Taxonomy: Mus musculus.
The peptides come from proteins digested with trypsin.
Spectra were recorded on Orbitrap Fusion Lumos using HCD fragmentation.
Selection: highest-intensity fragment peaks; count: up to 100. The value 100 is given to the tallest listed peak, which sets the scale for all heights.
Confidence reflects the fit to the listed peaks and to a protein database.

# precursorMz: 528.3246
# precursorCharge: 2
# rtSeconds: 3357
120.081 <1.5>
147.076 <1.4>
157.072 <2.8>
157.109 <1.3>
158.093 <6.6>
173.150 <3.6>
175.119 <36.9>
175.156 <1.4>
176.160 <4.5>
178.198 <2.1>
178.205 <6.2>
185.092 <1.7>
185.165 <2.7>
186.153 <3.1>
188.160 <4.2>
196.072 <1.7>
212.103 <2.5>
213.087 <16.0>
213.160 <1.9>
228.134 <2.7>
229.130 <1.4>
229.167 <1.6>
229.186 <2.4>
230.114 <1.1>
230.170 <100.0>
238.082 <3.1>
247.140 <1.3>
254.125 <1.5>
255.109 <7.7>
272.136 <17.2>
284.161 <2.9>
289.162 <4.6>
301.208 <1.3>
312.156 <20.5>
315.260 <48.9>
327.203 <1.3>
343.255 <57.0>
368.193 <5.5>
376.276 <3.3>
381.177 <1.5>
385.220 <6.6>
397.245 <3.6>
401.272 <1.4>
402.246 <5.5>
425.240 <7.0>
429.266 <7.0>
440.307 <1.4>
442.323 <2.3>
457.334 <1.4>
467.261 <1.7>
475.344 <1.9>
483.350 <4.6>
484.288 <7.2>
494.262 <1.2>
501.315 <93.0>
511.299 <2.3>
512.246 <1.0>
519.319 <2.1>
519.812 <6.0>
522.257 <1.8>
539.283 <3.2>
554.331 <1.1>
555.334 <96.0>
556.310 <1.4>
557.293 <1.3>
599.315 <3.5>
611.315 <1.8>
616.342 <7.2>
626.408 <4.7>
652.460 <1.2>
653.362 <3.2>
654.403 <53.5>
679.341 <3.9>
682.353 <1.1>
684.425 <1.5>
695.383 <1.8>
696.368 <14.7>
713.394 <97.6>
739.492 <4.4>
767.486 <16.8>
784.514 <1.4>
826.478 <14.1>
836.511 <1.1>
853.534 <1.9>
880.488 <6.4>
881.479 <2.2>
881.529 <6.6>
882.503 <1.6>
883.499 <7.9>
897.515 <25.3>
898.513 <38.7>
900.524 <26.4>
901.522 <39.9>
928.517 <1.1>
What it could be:
- (tmt)-LPDVLNR	99%
Modifications: a TMT 6/10/11-plex tag on the N-terminus
Elemental formula: C44[13C]4H83N12[15N]O13
Precursor error: +0.8 ppm
Matched intensity: 73%
Cleavages seen: 6 of 6
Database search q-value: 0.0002
Source protein: Bifunctional UDP-N-acetylglucosamine 2-epimerase/N-acetylmannosamine kinase (Gne, Q91WG8)
Measured neutral mass: 1054.635 Da
Order not fixed by the main ion series: none
Matched peaks:
175.119: y1
289.162: y2
402.246: y3
501.315: y4
616.342: y5
713.394: y6
343.255: b1
440.307: b2
555.334: b3
654.403: b4
767.486: b5
881.529: b6
157.109: y1-18
158.093: y1-17
272.136: y2-17
385.220: y3-17
484.288: y4-17
599.315: y5-17
695.383: y6-18
696.368: y6-17
315.260: a1
626.408: a4
739.492: a5
853.534: a6
519.319: precursor-18(2+)
519.812: precursor-17(2+)
185.092: int PD-28
185.165: int VL-28
213.087: int PD
213.160: int VL
228.134: int LN
312.156: int PDV
327.203: int VLN
425.240: int PDVL
539.283: int PDVLN
230.170: tag ion